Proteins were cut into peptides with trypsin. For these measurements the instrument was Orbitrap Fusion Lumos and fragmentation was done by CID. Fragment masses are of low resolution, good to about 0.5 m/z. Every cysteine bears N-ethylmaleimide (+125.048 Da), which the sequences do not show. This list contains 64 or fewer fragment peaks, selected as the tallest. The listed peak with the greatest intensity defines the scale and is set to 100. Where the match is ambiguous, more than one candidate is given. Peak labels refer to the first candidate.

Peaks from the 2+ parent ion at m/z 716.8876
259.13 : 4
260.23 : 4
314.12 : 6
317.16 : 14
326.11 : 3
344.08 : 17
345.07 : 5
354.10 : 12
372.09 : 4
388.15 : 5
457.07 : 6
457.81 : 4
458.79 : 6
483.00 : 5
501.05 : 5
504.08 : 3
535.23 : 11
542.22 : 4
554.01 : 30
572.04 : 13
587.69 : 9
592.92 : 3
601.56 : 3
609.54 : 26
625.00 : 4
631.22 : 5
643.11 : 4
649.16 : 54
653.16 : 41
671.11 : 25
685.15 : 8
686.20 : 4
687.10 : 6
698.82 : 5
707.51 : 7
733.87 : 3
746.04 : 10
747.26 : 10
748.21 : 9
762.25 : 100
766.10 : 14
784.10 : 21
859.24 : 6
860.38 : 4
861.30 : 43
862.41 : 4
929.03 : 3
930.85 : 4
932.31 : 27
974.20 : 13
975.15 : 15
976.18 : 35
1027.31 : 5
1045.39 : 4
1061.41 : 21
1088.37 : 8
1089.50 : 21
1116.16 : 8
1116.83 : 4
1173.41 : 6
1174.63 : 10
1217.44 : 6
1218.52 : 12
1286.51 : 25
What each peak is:
y3 +GLK 317.16
y4 +A 388.15
y5 +F 535.23
y6 +N 649.16
y7 +I 762.25
y8 +V 861.30
y9 +A 932.31
y10 +E 1061.41
y11 +I 1174.63
y11 2+ 587.69
b3 +EEI 372.09
b4 +E 501.05
b5 +A 572.04
b6 +V 671.11
b7 +I 784.10
b9 +NF 1045.39
b11 +AG 1173.41
b12 +L 1286.51
y6-H2O 631.22
b3-H2O 354.10
b4-H2O 483.00
b5-H2O 554.01
b6-H2O 653.16
b9-H2O 1027.31
a3 344.08
a10 1088.37
y8 M+1 862.41
Proposed peptide: EEIEAVINFAGLK
Confidence: very strong
PTMs: none; Calculated mass: 1431.7609 Da; Share of listed intensity explained: 64%; Cleavages seen: 11 of 12; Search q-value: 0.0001; Residues the ladder does not order: none